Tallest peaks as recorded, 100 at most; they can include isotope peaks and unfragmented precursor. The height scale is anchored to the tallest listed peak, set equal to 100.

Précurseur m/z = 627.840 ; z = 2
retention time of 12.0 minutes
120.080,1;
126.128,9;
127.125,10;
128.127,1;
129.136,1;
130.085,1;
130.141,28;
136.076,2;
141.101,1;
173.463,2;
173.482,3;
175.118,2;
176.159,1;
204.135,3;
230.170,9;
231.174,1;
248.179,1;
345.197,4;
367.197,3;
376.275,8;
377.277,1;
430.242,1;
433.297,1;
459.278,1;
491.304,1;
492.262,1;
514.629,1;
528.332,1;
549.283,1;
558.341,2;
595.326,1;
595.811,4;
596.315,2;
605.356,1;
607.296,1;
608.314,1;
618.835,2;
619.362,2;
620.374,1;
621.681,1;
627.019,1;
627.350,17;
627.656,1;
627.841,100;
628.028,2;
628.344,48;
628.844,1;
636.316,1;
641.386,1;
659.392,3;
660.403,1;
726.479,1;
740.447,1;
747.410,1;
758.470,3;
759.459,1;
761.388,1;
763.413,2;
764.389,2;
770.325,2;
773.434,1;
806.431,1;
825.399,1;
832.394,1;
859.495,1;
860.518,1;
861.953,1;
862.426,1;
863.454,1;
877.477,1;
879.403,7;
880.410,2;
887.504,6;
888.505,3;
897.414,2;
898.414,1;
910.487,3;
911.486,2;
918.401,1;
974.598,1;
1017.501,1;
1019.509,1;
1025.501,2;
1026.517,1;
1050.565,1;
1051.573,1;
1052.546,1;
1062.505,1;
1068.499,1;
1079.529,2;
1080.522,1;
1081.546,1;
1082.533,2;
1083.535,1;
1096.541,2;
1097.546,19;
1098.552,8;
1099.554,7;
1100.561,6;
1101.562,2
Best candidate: [TMT6plex]-DFGSQDK[TMT6plex]
Certainty: very strong
Other candidates: none in contention
Mods: a TMT 6/10/11-plex tag on the N-terminus and a TMT 6/10/11-plex tag on K7
Elemental formula: C49[13C]8H89N11[15N]2O18
Calculated monoisotopic mass: 1253.6658 Da
Matched intensity: 62%
Backbone bonds with an ion: 6 of 6
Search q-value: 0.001
Protein: Oxygen-evolving enhancer protein 2, chloroplastic (PSBP, P11471)
Species: Chlamydomonas reinhardtii
Peptide ends: one end was not made by the enzyme
Peak assignments:
627.841 precursor^2+
628.344 precursor^2+ M+1
130.141 tag reporter
127.125 tag reporter
230.170 tag ion
126.128 tag reporter
376.275 y1
879.403 b6
345.197 b1
910.487 y6
763.413 y5
880.410 b6 M+1
619.362 y3
618.835 precursor-H2O^2+
764.389 b5
911.486 y6 M+1
120.080 F immonium
636.316 b4
129.136 tag reporter
491.304 y2
377.277 y1 M+1
549.283 b3
492.262 b2
128.127 tag reporter
628.844 precursor^2+ M+2
231.174 tag ion M+1

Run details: The sample is from Chlamydomonas reinhardtii. The study examines extracellular vesicles released by the green microalga Chlamydomonas reinhardtii at different growth stages and under nitrogen depletion. EV proteomes were compared across logarithmic growth, nitrogen depletion and plateau (stationary) stage cultures, each in triplicate. Protease used: trypsin. Spectra from Orbitrap Fusion, fragmentation method HCD.